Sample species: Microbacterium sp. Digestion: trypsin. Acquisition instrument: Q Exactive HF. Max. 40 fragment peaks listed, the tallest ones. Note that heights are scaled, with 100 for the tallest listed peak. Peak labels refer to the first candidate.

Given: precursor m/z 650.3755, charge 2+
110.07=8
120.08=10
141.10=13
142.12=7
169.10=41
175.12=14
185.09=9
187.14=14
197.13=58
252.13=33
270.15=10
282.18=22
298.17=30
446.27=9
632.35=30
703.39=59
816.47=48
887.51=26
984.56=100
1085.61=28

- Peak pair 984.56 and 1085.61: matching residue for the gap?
  The gap amounts to 101.05; the matching residue is threonine (T) at residue mass 101.05.

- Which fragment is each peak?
  175.12 -> y1 +R; 446.27 -> y4 +ALS; 632.35 -> y5 +W; 703.39 -> y6 +A; 816.47 -> y7 +I; 887.51 -> y8 +A; 984.56 -> y9 +P; 1085.61 -> y10 +T; 197.13 -> b2-H2O; 298.17 -> b3-H2O; 187.14 -> a2; 141.10 -> internal PA-CO; 169.10 -> internal PA; 252.13 -> internal TPA-H2O; 270.15 -> internal TPA; 282.18 -> internal PAI

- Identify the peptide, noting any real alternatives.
  ITTPAIAWALSR (99%)

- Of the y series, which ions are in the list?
  y1, y4, y5, y6, y7, y8, y9 and y10.